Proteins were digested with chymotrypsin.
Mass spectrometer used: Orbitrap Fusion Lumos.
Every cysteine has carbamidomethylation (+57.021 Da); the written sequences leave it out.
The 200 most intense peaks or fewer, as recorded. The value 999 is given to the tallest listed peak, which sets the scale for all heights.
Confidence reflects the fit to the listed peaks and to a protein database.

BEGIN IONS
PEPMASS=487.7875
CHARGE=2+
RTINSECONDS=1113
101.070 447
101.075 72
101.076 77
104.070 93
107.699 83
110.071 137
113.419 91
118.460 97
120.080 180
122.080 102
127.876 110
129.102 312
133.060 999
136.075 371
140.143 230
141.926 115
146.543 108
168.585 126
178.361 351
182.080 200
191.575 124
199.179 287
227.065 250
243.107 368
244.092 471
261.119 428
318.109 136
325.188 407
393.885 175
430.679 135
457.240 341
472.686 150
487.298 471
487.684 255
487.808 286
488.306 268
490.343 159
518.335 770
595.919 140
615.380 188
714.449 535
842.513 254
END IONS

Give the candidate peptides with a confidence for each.
#1 KLYLPVQN, probability 99%

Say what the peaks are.
101.070 (imm Q) | 133.060 (y1) | 136.075 (imm Y) | 243.107 (y2-H2O) | 244.092 (y2-NH3) | 261.119 (y2) | 325.188 (int PVQ) | 457.240 (y4) | 518.335 (b4) | 615.380 (b5) | 714.449 (b6) | 842.513 (b7)

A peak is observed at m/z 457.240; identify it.
That peak, m/z 457.240, is y4: the last 4 residues (PVQN), charge 1+.

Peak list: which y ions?
y1, y2 and y4.